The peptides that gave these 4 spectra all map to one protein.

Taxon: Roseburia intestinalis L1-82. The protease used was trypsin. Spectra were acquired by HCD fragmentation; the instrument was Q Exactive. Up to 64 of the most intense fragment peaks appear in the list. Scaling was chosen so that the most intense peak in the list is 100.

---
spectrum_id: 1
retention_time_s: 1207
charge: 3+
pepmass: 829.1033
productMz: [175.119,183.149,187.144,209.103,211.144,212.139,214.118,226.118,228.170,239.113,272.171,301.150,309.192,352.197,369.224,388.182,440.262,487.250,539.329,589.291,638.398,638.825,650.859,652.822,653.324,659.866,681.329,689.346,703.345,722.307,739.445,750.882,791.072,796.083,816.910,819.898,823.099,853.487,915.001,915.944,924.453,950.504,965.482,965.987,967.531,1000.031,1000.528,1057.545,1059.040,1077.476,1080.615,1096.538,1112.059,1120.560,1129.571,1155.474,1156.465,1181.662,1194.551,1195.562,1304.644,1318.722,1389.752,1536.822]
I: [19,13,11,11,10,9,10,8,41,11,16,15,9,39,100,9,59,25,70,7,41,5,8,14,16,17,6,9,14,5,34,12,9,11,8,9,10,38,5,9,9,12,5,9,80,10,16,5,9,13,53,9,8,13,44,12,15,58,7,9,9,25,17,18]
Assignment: VKGSDGNKYFAHTLNNTVVAPPR
Confidence: 99%
Runners-up: none in contention
Peak identities: 175.119 y1 | 209.103 int. AH | 211.144 b2-NH3 | 228.170 b2 | 239.113 int. HT | 272.171 y2 | 352.197 y3-NH3 | 369.224 y3 | 388.182 int. KGSD | 440.262 y4 | 487.250 b5 | 539.329 y5 | 638.398 y6 | 650.859 y12-H2O++ | 652.822 b12++ | 653.324 b12++ M+1 | 659.866 y12++ | 703.345 b13++ | 739.445 y7 | 750.882 b14-H2O++ | 796.083 y22+++ | 816.910 b15++ | 823.099 parent-H2O+++ | 853.487 y8 | 915.944 b17-NH3++ | 924.453 b17++ | 950.504 y9-NH3 | 965.482 b18-NH3++ | 965.987 b18-NH3++ M+1 | 967.531 y9 | 1000.031 y18++ | 1000.528 y18++ M+1 | 1057.545 y19++ | 1059.040 b20++ | 1080.615 y10 | 1096.538 b10 | 1120.560 y21-H2O++ | 1129.571 y21++ | 1181.662 y11 | 1304.644 b12 | 1318.722 y12 | 1389.752 y13 | 1536.822 y14

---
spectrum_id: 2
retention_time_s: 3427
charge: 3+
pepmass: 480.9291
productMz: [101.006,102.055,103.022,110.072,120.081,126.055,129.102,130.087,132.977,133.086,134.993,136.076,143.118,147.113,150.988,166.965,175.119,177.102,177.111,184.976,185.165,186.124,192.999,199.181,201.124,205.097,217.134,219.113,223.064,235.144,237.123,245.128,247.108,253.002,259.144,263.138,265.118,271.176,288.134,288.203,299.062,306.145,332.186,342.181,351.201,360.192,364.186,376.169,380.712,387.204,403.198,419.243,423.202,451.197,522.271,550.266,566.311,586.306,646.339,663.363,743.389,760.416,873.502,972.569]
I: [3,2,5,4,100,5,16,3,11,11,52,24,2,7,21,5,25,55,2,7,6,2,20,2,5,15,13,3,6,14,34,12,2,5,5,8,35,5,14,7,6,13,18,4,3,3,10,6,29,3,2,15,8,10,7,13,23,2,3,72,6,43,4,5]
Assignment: GFTYVIPPFMIR
Confidence: 99%
Runners-up: none in contention
Peak identities: 120.081 Imm-F | 136.076 Imm-Y | 175.119 y1 | 177.102 a2 | 205.097 b2 | 217.134 int. PF-CO | 235.144 int. YV-CO | 237.123 int. TY-CO | 245.128 int. PF | 247.108 int. TY-H2O | 263.138 int. YV | 265.118 int. TY | 271.176 y2-NH3 | 288.134 b3-H2O | 288.203 y2 | 306.145 b3 | 332.186 y5++ | 342.181 int. PPF | 364.186 int. TYV | 376.169 int. PFM | 380.712 y6++ | 419.243 y3 | 451.197 b4-H2O | 550.266 b5-H2O | 566.311 y4 | 586.306 int. PPFMI | 646.339 y5-NH3 | 663.363 y5 | 743.389 y6-NH3 | 760.416 y6 | 873.502 y7 | 972.569 y8

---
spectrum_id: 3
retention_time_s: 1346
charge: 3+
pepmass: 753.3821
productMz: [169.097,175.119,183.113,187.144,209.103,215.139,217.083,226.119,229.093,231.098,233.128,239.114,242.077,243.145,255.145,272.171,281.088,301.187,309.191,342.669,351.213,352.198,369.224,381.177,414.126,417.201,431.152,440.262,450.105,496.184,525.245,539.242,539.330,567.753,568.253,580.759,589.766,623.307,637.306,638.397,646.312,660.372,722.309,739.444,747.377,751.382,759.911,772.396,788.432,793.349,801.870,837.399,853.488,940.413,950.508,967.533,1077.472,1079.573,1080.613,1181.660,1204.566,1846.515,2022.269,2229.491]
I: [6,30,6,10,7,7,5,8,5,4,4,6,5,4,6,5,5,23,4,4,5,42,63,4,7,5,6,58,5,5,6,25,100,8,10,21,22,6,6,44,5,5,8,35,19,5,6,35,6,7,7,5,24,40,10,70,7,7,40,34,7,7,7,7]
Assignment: GSDGNKYFAHTLNNTVVAPPR
Confidence: 99%
Runners-up: none in contention
Peak identities: 169.097 int. AP | 175.119 y1 | 187.144 int. TL-CO | 209.103 int. AH | 215.139 int. TL | 229.093 int. NN | 239.114 int. HT | 242.077 b3-H2O | 243.145 int. NK | 255.145 y2-NH3 | 272.171 y2 | 351.213 y3-H2O | 352.198 y3-NH3 | 369.224 y3 | 414.126 b5-NH3 | 431.152 b5 | 440.262 y4 | 539.242 b10++ | 539.330 y5 | 580.759 b11-H2O++ | 589.766 b11++ | 637.306 b12-H2O++ | 638.397 y6 | 646.312 b12++ | 722.309 b7 | 739.444 y7 | 747.377 parent-H2O+++ | 759.911 y14-H2O++ | 801.870 b15-H2O++ | 853.488 y8 | 940.413 b9 | 950.508 y9-NH3 | 967.533 y9 | 1077.472 b10 | 1080.613 y10 | 1181.660 y11

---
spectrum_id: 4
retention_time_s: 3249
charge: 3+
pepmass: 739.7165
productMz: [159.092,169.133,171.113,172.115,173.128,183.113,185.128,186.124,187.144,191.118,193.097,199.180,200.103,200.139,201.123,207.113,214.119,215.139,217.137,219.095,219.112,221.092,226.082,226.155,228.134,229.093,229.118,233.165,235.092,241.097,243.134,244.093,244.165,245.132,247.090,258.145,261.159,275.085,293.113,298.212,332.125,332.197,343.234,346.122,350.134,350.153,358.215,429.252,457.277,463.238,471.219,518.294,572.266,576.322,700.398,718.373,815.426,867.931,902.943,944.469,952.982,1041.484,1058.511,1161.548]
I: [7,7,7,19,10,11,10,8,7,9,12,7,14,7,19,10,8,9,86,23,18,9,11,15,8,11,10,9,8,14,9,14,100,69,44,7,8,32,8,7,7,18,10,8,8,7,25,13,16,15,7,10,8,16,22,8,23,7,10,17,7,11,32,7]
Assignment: MLIAFLENNLNEDGSVNVPK
Confidence: 99%
Runners-up: none in contention
Peak identities: 185.128 int. IA | 186.124 int. VN-CO | 191.118 int. AF-CO | 200.139 int. NL-CO | 214.119 int. VN | 215.139 int. LE-CO | 217.137 a2 | 219.112 int. AF | 226.082 int. EN-H2O | 226.155 y2-H2O | 228.134 int. NL | 229.093 int. NN | 233.165 int. FL-CO | 243.134 int. LE | 244.093 int. EN | 244.165 y2 | 245.132 b2 | 261.159 int. FL | 298.212 int. LIA | 332.197 int. IAF | 343.234 y3 | 358.215 b3 | 429.252 b4 | 457.277 y4 | 471.219 int. LENN | 576.322 b5 | 700.398 y7 | 815.426 y8 | 944.469 y9 | 1041.484 y10-NH3 | 1058.511 y10

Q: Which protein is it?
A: Serine--tRNA ligase (serS, C7G6M6).

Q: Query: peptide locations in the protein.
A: GFTYVIPPFMIR (193-204), VKGSDGNKYFAHTLNNTVVAPPR (371-393), GSDGNKYFAHTLNNTVVAPPR (373-393), MLIAFLENNLNEDGSVNVPK (394-413).

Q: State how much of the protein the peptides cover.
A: The coverage comes to 55 of 429 residues, or 13%.